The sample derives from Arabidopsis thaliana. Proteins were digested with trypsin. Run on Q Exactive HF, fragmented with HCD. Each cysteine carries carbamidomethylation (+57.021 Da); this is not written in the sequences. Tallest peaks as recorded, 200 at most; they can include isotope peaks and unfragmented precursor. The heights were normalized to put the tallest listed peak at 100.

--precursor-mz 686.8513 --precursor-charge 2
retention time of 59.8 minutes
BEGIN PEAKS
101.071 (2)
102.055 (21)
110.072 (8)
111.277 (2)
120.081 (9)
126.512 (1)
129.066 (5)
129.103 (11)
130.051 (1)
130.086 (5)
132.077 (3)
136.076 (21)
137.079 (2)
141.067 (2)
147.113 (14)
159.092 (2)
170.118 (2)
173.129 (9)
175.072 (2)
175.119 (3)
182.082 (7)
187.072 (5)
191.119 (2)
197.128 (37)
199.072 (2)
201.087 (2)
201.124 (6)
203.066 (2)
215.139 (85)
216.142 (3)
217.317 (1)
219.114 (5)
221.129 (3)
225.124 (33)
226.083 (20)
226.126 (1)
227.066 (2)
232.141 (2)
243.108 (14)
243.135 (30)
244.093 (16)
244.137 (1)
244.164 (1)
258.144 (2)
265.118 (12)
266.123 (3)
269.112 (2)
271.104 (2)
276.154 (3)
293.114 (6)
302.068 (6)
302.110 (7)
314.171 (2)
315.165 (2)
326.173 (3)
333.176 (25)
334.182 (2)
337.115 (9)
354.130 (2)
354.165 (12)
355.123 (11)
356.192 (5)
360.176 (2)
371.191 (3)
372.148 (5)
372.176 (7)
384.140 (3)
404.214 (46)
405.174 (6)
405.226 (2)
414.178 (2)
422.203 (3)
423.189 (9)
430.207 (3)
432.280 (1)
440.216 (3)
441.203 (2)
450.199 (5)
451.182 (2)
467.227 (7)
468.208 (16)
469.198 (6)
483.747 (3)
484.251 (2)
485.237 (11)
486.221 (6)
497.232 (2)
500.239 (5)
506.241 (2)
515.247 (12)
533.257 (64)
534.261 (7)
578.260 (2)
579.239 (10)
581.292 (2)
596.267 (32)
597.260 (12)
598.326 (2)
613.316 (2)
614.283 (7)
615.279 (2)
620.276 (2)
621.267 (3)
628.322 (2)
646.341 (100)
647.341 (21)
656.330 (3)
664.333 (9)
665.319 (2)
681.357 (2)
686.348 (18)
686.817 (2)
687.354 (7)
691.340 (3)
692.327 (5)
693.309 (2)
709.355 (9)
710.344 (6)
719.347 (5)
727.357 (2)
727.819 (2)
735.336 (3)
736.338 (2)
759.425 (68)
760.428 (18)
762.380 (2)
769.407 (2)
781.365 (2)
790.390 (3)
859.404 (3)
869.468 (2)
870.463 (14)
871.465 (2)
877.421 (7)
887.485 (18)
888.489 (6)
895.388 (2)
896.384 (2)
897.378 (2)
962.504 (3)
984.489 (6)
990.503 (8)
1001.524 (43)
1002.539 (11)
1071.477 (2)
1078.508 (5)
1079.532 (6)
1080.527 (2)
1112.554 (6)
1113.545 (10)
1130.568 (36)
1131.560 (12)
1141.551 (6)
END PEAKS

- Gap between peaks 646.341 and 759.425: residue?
  The step is 113.084; leucine or isoleucine (L/I) has residue mass 113.084 and matches it.

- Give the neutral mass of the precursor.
  The m/z less the proton mass (1.00728), all multiplied by 2, is 1371.688 Da.

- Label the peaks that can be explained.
  147.113  y1+
276.154  y2+
333.176  y3+
404.214  y4+
533.257  y5+
646.341  y6+
759.425  y7+
887.485  y8+
1001.524  y9+
1130.568  y10+
243.135  b2+
372.176  b3+
486.221  b4+
614.283  b5+
727.357  b6+
129.103  y1-H2O+
130.086  y1-NH3+
258.144  y2-H2O+
315.165  y3-H2O+
515.247  y5-H2O+
628.322  y6-H2O+
869.468  y8-H2O+
870.463  y8-NH3+
984.489  y9-NH3+
1112.554  y10-H2O+
1113.545  y10-NH3+
613.316  y11-H2O++
225.124  b2-H2O+
354.165  b3-H2O+
468.208  b4-H2O+
469.198  b4-NH3+
596.267  b5-H2O+
597.260  b5-NH3+
709.355  b6-H2O+
710.344  b6-NH3+
1079.532  b10-H2O+
102.055  a1+
215.139  a2+
129.066  int. AG
187.072  int. GE
201.087  int. EA
226.083  int. EN-H2O
243.108  int. NQ
244.093  int. EN
314.171  int. IEA
356.192  int. NQI
371.191  int. IEAG
485.237  int. LENQ
101.071  immonium Q
216.142  a2+ 13C
226.126  b2-H2O+ 13C
244.137  b2+ 13C
334.182  y3+ 13C
534.261  y5+ 13C
647.341  y6+ 13C
760.428  y7+ 13C
871.465  y8-NH3+ 13C
888.489  y8+ 13C
1080.527  b10-H2O+ 13C

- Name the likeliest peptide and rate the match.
  ELENQIIEAGEK (prob. 99%)